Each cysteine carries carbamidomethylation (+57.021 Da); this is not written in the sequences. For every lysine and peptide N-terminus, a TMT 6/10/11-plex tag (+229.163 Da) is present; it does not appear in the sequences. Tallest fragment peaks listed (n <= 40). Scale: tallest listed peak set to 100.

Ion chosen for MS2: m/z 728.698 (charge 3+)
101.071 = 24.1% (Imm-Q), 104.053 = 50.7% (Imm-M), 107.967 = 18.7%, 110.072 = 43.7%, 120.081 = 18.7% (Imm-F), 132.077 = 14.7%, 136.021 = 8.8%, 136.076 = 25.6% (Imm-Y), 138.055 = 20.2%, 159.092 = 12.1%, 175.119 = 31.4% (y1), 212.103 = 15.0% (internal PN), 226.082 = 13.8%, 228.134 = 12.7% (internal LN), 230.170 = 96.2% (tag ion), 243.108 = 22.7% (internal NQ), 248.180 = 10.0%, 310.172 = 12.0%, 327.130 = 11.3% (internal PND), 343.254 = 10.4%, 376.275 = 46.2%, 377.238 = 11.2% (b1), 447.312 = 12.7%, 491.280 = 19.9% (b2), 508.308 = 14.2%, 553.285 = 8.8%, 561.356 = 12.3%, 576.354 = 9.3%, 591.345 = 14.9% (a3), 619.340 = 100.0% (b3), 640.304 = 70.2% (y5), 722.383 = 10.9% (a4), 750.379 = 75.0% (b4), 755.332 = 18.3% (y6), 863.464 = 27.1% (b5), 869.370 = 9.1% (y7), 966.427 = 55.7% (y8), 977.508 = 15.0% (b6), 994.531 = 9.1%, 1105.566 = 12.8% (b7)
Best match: FNQMLNQIPNDYQSSR
ID confidence: secure
Intensity explained: 73% | From protein: Collagen alpha-1(XII) chain (COL12A1, Q99715) | Taxon: Homo sapiens

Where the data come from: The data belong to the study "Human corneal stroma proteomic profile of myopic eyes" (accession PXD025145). The sample originates from Homo sapiens. Lenticule stroma pooled, SDT lysis, FASP trypsin digestion, TMT labelling (6 channels), high-pH reversed-phase fractionation; nano-LC C18, Q Exactive positive mode, data-dependent top-10 HCD. The sample: run type: fraction series; material: corneal stroma tissue (surgical lenticule); clinical group: myopia; tmt channels: low myopia (3 pools) and high myopia (3 pools); fraction: fraction 11. Proteins were cut into peptides with trypsin. Instrument and fragmentation method: Q Exactive, HCD.